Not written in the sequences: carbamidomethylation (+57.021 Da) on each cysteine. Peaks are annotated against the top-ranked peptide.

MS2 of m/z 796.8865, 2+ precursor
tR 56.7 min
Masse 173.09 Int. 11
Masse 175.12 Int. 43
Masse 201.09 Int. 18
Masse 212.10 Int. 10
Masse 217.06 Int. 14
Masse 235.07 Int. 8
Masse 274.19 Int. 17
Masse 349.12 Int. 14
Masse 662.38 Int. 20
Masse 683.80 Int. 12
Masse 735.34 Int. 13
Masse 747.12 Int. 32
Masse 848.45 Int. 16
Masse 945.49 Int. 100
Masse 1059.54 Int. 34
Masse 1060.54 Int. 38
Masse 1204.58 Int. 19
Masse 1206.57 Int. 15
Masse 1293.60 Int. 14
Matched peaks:
a(2)+: 173.09
y(1)+: 175.12
b(2)+: 201.09
internal NP: 212.10
internal SM[Oxidation]-H2O: 217.06
internal SM[Oxidation]: 235.07
y(2)+: 274.19
internal SM[Oxidation]N: 349.12
y(6)+: 662.38
y(8)+: 848.45
y(9)+: 945.49
y(10)+: 1059.54
y(10)+ iso1: 1060.54
y(11)+: 1206.57
y(12)+: 1293.60
Likeliest peptide: EAVSM[Oxidation]NPADSSTIVR
How sure: secure
Close rivals: none
Calculated monoisotopic mass: 1591.7512 Da; Precursor mass error: +4.6 ppm; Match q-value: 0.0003

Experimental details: The sample: organism: marine phytoplankton community (marine metagenome); material: seawater particulate biomass on GFF filter; setting: coastal Antarctic surface ocean, shipboard incubation; treatment: unamended control. The digesting enzyme was trypsin. The instrument was Orbitrap Fusion.